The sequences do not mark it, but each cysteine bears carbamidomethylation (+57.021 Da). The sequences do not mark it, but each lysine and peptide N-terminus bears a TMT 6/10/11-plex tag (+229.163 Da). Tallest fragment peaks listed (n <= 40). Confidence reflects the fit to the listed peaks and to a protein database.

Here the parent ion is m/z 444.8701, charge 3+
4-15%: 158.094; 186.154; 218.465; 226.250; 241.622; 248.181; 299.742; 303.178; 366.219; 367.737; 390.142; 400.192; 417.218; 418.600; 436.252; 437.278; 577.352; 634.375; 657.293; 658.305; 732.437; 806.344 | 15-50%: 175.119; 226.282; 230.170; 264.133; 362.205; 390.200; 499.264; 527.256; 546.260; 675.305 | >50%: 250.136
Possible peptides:
  CHMEENQR (0.99)
Modified residues: only the fixed ones
Molecular formula: C49[13C]4H86N17[15N]O18S2
Error: -2.2 ppm
Bond coverage: 7 of 7
Protein's organism: Homo sapiens
Neutral mass: 1331.588 Da
Interpreted peaks: y(1)-NH3 = 158.094; y(1) = 175.119; whole tag = 230.170; b(2) 2+ = 264.133; y(2) = 303.178; a(1) = 362.205; b(1) = 390.200; y(3)-NH3 = 400.192; y(3) = 417.218; a(2) = 499.264; b(2) = 527.256; y(4) = 546.260; y(5)-H2O = 657.293; b(3) = 658.305; y(5) = 675.305; y(6) = 806.344

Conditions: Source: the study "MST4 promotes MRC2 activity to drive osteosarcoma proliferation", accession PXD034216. This sample is of Homo sapiens origin. The sample: strain: SaOS-2; material: osteosarcoma cells; tmt mix: MST4 overexpression and empty vector control, three replicates each. The peptides result from digestion with trypsin. MS/MS on Orbitrap Fusion, fragmentation by HCD.